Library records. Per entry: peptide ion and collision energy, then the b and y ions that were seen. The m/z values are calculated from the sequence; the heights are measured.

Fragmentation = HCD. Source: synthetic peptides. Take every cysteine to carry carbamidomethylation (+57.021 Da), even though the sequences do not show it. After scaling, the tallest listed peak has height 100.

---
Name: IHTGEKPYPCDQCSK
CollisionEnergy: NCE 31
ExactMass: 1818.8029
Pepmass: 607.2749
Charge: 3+
productMz: [147.113, 234.145, 251.150, 352.198, 382.208, 394.175, 447.676, 463.740, 522.234, 529.208, 538.262, 577.734, 592.282, 637.261, 641.781, 649.795, 666.357, 734.813, 785.337, 797.292, 853.867, 894.344, 926.473, 1057.408, 1154.460]
abundance: [9, 5, 100, 10, 2, 6, 31, 4, 12, 2, 5, 4, 1, 8, 7, 2, 3, 8, 45, 12, 2, 60, 3, 5, 25]
annotation: ["y1", "y2", "b2", "b3", "b7 2+", "y3", "y7 2+", "b8 2+", "y4", "y8 2+", "b5", "y9 2+", "b10 2+", "y5", "y10 2+", "b11 2+", "b6", "y12 2+", "y13 2+", "y6", "y14 2+", "y7", "b8", "y8", "y9"]

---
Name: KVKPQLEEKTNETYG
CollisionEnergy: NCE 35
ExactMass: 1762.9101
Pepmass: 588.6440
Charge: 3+
productMz: [228.171, 239.103, 340.150, 347.734, 356.266, 412.255, 476.777, 540.824, 581.377, 591.348, 648.370, 694.461, 712.891, 763.415, 768.881, 812.378, 823.504, 941.421, 952.546, 1080.641]
abundance: [25, 100, 5, 4, 21, 3, 4, 3, 5, 4, 4, 4, 10, 24, 2, 2, 4, 2, 5, 2]
annotation: ["b2", "y2", "y3", "b6 2+", "b3", "b7 2+", "b8 2+", "b9 2+", "b5", "b10 2+", "b11 2+", "b6", "b12 2+", "b13 2+", "y13 2+", "y7", "b7", "y8", "b8", "b9"]

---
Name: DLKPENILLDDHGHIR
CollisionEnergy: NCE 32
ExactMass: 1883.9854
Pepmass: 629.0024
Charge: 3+
productMz: [175.119, 229.118, 288.203, 310.175, 349.179, 367.688, 425.202, 425.262, 481.744, 482.283, 538.286, 594.828, 619.342, 651.849, 697.352, 716.371, 730.873, 734.369, 764.897, 810.436, 828.944, 849.396, 923.520, 962.480, 1075.564, 1151.631, 1188.648, 1302.691]
abundance: [21, 16, 7, 21, 2, 8, 5, 8, 6, 23, 10, 3, 40, 17, 11, 9, 5, 17, 100, 13, 8, 32, 6, 41, 30, 2, 5, 4]
annotation: ["y1", "b2", "y2", "y5 2+", "b6 2+", "y6 2+", "y7 2+", "y3", "y8 2+", "y4", "y9 2+", "y10 2+", "y5", "y11 2+", "b6", "y12 2+", "b13 2+", "y6", "y13 2+", "b7", "y14 2+", "y7", "b8", "y8", "y9", "b10", "y10", "y11"]

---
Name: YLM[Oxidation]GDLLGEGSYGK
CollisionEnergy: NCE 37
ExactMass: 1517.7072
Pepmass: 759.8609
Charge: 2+
productMz: [147.113, 204.134, 277.155, 367.198, 424.190, 454.230, 481.212, 511.251, 596.238, 640.294, 697.315, 709.323, 810.399, 923.483, 1038.510, 1095.532, 1242.567]
abundance: [11, 51, 35, 41, 11, 19, 2, 58, 7, 18, 100, 3, 41, 24, 8, 32, 8]
annotation: ["y1", "y2", "b2", "y3", "b3", "y4", "b4", "y5", "b5", "y6", "y7", "b6", "y8", "y9", "y10", "y11", "y12"]

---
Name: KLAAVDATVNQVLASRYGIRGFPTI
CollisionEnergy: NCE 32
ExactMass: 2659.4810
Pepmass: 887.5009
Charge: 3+
productMz: [233.150, 242.186, 313.223, 330.202, 384.261, 483.329, 556.309, 598.356, 669.393, 725.912, 770.441, 775.446, 839.475, 860.499, 869.509, 896.497, 946.031, 996.555, 1023.562, 1032.073, 1089.587, 1139.121, 1166.150, 1174.640, 1210.158, 1210.679, 1266.695]
abundance: [1, 15, 14, 9, 15, 15, 1, 8, 4, 2, 2, 2, 2, 1, 1, 9, 10, 18, 4, 43, 70, 37, 2, 36, 76, 100, 23]
annotation: ["y2", "b2", "b3", "y3", "b4", "b5", "b11 2+", "b6", "b7", "y13 2+", "b8", "y14 2+", "y15 2+", "y8", "b9", "y16 2+", "y17 2+", "y18 2+", "y9", "y19 2+", "y20 2+", "y21 2+", "b22 2+", "y22 2+", "y23 2+", "b12", "y11"]

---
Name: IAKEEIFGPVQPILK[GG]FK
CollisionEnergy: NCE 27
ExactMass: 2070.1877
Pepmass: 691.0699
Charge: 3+
productMz: [147.113, 185.128, 294.181, 313.223, 430.274, 442.266, 444.745, 493.271, 494.303, 536.319, 542.805, 571.309, 592.364, 606.835, 620.874, 649.403, 684.393, 694.408, 762.487, 831.461, 859.540, 888.483, 944.041, 979.559, 985.535, 987.599, 1084.604, 1086.667, 1183.720, 1212.662, 1240.741]
abundance: [2, 3, 4, 1, 24, 2, 3, 8, 2, 7, 6, 6, 5, 5, 5, 14, 10, 4, 5, 13, 100, 25, 2, 2, 1, 10, 14, 3, 2, 8, 1]
annotation: ["y1", "b2", "y2", "b3", "y6 2+", "b4", "b8 2+", "b9 2+", "y7 2+", "y3", "b10 2+", "b5", "y9 2+", "b11 2+", "y10 2+", "y4", "b6", "y11 2+", "y5", "b7", "y6", "b8", "y15 2+", "y16 2+", "b9", "y7", "b10", "y8", "y9", "b11", "y10"]

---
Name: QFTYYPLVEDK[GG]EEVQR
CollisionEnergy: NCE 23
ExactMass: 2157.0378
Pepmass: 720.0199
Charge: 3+
productMz: [175.119, 276.134, 303.178, 377.182, 402.246, 451.738, 509.252, 531.289, 573.773, 623.307, 660.331, 679.849, 703.309, 728.376, 809.907, 891.439, 902.469, 913.445, 941.963, 1012.514, 1015.497, 1017.496, 1146.539, 1245.607, 1455.744]
abundance: [3, 8, 4, 2, 4, 4, 4, 4, 8, 6, 6, 2, 3, 100, 49, 14, 3, 2, 19, 1, 2, 4, 7, 3, 1]
annotation: ["y1", "b2", "y2", "b3", "y3", "y6 2+", "y7 2+", "y4", "y8 2+", "y9 2+", "y5", "y10 2+", "b5", "y11 2+", "y12 2+", "y13 2+", "y6", "b7", "y14 2+", "b8", "y15 2+", "y7", "y8", "y9", "y11"]

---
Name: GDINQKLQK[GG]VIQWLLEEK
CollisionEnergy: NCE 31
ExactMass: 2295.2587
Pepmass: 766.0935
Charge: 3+
productMz: [147.113, 173.056, 276.155, 286.140, 400.183, 405.198, 409.226, 473.256, 518.282, 528.241, 570.312, 619.846, 631.366, 656.336, 676.388, 700.401, 740.418, 764.430, 769.420, 817.445, 820.972, 833.457, 885.020, 889.999, 897.479, 945.504, 949.049, 1006.070, 1058.588, 1062.612, 1139.617, 1157.656, 1238.685, 1399.794]
abundance: [13, 6, 24, 15, 11, 20, 8, 4, 32, 12, 31, 31, 35, 7, 18, 14, 15, 5, 20, 77, 12, 7, 31, 8, 39, 95, 21, 53, 100, 7, 11, 26, 9, 6]
annotation: ["y1", "b2", "y2", "b3", "b4", "y3", "y6 2+", "y7 2+", "y4", "b5", "b9 2+", "b10 2+", "y5", "b6", "b11 2+", "y10 2+", "b12 2+", "y11 2+", "b7", "y6", "y12 2+", "b13 2+", "y13 2+", "b14 2+", "b8", "y7", "y14 2+", "y15 2+", "y8", "y16 2+", "b9", "y9", "b10", "y10"]

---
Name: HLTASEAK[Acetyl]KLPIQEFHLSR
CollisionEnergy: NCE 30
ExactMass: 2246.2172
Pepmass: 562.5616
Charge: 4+
productMz: [175.119, 251.150, 256.651, 262.151, 330.185, 352.198, 375.235, 394.706, 423.235, 440.730, 456.598, 458.735, 510.267, 512.294, 513.300, 515.277, 530.295, 536.979, 561.319, 563.804, 609.004, 609.846, 620.346, 625.004, 632.683, 639.310, 659.362, 666.365, 684.393, 704.060, 710.347, 730.417, 769.446, 788.405, 794.938, 804.965, 869.486, 880.452, 913.002, 916.464, 948.521, 1029.548, 1126.600]
abundance: [8, 54, 14, 11, 21, 2, 24, 3, 7, 2, 3, 9, 6, 30, 17, 6, 9, 22, 43, 100, 14, 8, 44, 3, 9, 14, 24, 58, 33, 14, 15, 9, 10, 25, 13, 15, 7, 27, 16, 29, 6, 3, 15]
annotation: ["y1", "b2", "y4 2+", "y2", "y5 2+", "b3", "y3", "y6 2+", "b4", "b8 2+", "y11 3+", "y7 2+", "b5", "y4", "y12 3+", "y8 2+", "b14 3+", "y13 3+", "b10 2+", "y9 2+", "y15 3+", "b11 2+", "y10 2+", "b16 3+", "y16 3+", "b6", "y5", "y17 3+", "y11 2+", "y18 3+", "b7", "b13 2+", "y12 2+", "y6", "b14 2+", "y13 2+", "y14 2+", "b8", "y15 2+", "y7", "y16 2+", "y8", "y9"]

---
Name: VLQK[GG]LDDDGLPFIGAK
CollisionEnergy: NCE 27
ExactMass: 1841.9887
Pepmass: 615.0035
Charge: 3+
productMz: [147.113, 213.160, 275.171, 316.692, 341.218, 388.255, 521.264, 535.324, 549.775, 606.317, 632.377, 696.440, 745.461, 751.896, 802.482, 815.925, 872.467, 917.509, 1032.536, 1041.521, 1098.543, 1147.563, 1211.627, 1260.647]
abundance: [7, 17, 11, 33, 5, 7, 5, 6, 3, 10, 100, 3, 3, 12, 12, 22, 8, 8, 7, 9, 13, 7, 5, 5]
annotation: ["y1", "b2", "y3", "y6 2+", "b3", "y4", "b8 2+", "y5", "b9 2+", "b10 2+", "y6", "b5", "y7", "y13 2+", "y8", "y14 2+", "y15 2+", "y9", "y10", "b8", "b9", "y11", "b10", "y12"]

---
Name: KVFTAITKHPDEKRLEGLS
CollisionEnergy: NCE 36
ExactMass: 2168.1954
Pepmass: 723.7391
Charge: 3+
productMz: [106.050, 110.071, 228.171, 375.239, 466.264, 547.324, 572.304, 640.833, 660.408, 674.383, 704.881, 755.405, 802.478, 811.947, 826.468, 847.465, 897.989, 931.521, 971.523, 1021.057, 1046.548, 1143.600, 1280.659, 1408.754]
abundance: [6, 69, 17, 6, 3, 6, 26, 20, 6, 6, 6, 14, 17, 11, 3, 14, 20, 23, 34, 11, 11, 100, 26, 6]
annotation: ["y1", "imm. H", "b2", "b3", "y8 2+", "b5", "y10 2+", "y11 2+", "b6", "y6", "y12 2+", "y13 2+", "y7", "y14 2+", "b14 2+", "y15 2+", "y16 2+", "y8", "y17 2+", "y18 2+", "y9", "y10", "y11", "y12"]

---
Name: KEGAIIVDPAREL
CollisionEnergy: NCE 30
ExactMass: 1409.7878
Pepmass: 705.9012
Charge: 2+
productMz: [258.145, 315.166, 386.203, 417.246, 499.287, 575.833, 585.336, 612.372, 640.354, 700.362, 711.440, 799.431, 826.467, 912.515, 1025.599, 1096.636, 1153.658, 1282.700]
abundance: [7, 2, 8, 1, 17, 3, 100, 11, 3, 12, 6, 18, 24, 23, 10, 2, 14, 6]
annotation: ["b2", "b3", "b4", "y3", "b5", "b11 2+", "y5", "b6", "b12 2+", "y6", "b7", "y7", "b8", "y8", "y9", "y10", "y11", "y12"]

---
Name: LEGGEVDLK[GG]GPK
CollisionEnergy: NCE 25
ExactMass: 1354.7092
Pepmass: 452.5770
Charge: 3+
productMz: [147.113, 243.134, 244.166, 272.166, 300.155, 301.187, 328.708, 357.177, 386.222, 435.756, 486.219, 500.277, 528.272, 528.788, 543.325, 557.299, 585.288, 621.820, 656.409, 700.315, 771.436, 813.399, 870.504, 999.547, 1056.568]
abundance: [3, 67, 19, 5, 6, 78, 11, 3, 6, 13, 21, 28, 4, 34, 64, 100, 10, 41, 37, 26, 95, 16, 35, 11, 5]
annotation: ["y1", "b2", "y2", "y4 2+", "b3", "y3", "y5 2+", "b4", "y6 2+", "y7 2+", "b5", "y8 2+", "b9 2+", "y9 2+", "y4", "y10 2+", "b6", "y11 2+", "y5", "b7", "y6", "b8", "y7", "y8", "y9"]